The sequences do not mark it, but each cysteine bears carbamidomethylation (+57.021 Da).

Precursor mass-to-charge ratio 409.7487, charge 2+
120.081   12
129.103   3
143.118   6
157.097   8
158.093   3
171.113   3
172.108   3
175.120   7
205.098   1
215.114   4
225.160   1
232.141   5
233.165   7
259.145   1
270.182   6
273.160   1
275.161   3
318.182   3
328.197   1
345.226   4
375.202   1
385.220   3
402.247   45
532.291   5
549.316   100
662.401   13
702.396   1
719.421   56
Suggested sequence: VGIFGLGR, probability 0.99
Mods: none
Chemical formula: C38H63N11O9
Calculated mass: 817.4810 Da
Precursor mass error: +2.2 ppm
Backbone bonds with an ion: 7 of 7
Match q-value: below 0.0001
Source protein: D-isomer specific 2-hydroxyacid dehydrogenase family protein (BruAb2_0251, Q579J7)
Observed mass: 817.483 Da
Stretches of unproven order: none
Identified fragments:
y1+	175.120
y2+	232.141
y3+	345.226
y4+	402.247
y5+	549.316
y5++	275.161
y6+	662.401
y7+	719.421
b2+	157.097
b3+	270.182
y1-NH3+	158.093
y2-NH3+	215.114
y3-NH3+	328.197
y4-NH3+	385.220
y5-NH3+	532.291
y7-NH3+	702.396
a2+	129.103
int GI-CO	143.118
int GI	171.113
int FG	205.098
int GIF	318.182
int GIFG	375.202
Imm-F	120.081

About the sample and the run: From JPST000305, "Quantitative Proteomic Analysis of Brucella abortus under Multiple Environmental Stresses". Species: Brucella abortus. Sample details: strain: 104-M; material: cells. Digestion was done with trypsin. Source instrument: Q Exactive.